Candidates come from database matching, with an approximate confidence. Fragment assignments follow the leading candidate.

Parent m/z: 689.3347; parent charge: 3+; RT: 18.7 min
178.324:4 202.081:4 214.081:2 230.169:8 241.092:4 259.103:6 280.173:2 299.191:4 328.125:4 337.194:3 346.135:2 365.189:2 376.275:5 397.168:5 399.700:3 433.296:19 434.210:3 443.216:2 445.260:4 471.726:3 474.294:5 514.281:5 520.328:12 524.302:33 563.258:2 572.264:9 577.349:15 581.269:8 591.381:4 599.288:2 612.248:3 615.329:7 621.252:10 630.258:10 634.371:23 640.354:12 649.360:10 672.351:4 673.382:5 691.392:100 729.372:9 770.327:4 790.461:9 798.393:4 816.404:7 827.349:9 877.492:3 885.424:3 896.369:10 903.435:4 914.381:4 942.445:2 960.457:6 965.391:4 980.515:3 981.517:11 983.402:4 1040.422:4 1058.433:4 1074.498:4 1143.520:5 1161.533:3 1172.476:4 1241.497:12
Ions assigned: 790.461 -> y4+, 877.492 -> y5+ +S, 397.168 -> b1+ +(tmt)-S(ph), 903.435 -> b5+, 960.457 -> b6+ +G, 1074.498 -> b7+ +N, 885.424 -> b5-H2O+, 942.445 -> b6-H2O+, 1172.476 -> b8-NH3+, 230.169 -> intact tag
Peptide: (tmt)-S(ph)LLS(ph)LGNDSEEK(tmt)R
Confidence in the match: fairly confident, 90%
Formula: C75[13C]8H144N20[15N]2O34P2
Precursor mass error: -3.7 ppm
Bonds covered: 6 of 12
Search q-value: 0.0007
Stretches of unproven order: L2-L5, E10-R13

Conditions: Species: Mus musculus. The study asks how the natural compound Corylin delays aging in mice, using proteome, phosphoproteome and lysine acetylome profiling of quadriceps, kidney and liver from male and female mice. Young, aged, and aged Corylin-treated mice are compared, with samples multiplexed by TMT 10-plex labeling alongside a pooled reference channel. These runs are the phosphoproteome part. The sample: strain: C57BL/6J; material: quadriceps muscle; extract: TiO2 phosphopeptide enrichment (acetyl-lysine flow-through); sex: female; mixed groups: young, aged, aged + Corylin, pooled reference. Peptides were produced with trypsin as the protease. The data come from Orbitrap Fusion Lumos.